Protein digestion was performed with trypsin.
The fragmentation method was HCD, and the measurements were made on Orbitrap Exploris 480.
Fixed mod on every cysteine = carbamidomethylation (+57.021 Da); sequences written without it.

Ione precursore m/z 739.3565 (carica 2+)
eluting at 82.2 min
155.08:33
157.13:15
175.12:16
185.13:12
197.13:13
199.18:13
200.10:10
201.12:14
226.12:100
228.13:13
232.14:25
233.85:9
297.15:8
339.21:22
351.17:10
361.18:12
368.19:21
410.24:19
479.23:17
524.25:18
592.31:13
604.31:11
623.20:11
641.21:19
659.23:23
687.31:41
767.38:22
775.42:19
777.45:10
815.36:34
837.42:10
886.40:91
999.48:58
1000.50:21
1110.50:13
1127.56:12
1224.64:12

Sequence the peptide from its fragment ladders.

The 2+ precursor ion, m/z 739.3565, has neutral mass 1476.698 Da.

y fragments, read from the C-terminus, starting with one water and one proton (19.018):
y1 175.12: +156.10 = R
y2 232.14: +57.02 = G
y3 361.18: +129.04 = E
y4 524.25: +163.07 = Y
y5 687.31: +163.06 = Y
y6 815.36: +128.05 = Q
y7 886.40: +71.04 = A
y8 999.48: +113.08 = L/I
From the final y ion to the full peptide (MH+): 478.23 = an unassigned stretch

Reading from the N-terminal end, the b series starts at a proton (1.007):
b(n) 351.17: +350.16 = an unassigned stretch
b(n) 479.23: +128.06 = Q
b(n) 592.31: +113.08 = L/I

Result: <350.16>QLAQYYEGR, incomplete where a mass is shown. Any L could be I.

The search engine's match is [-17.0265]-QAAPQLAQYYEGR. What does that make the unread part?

350.16: [-17.0265]-QAAP, 350.159 by calculation
Peptide mass: 1476.700 Da (calculated).

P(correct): 98%
Assignments: y1 175.12 | y2 232.14 | y3 361.18 | y4 524.25 | y5 687.31 | y6 815.36 | y7 886.40 | y8 999.48 | y9 1127.56 | b4 351.17 | b5 479.23 | b6 592.31 | a2 155.08 | a3 226.12 | internal LA-CO 157.13 | internal LA 185.13 | internal AQ 200.10 | internal APQ 297.15 | internal PQL 339.21 | internal AAPQ 368.19 | internal APQL 410.24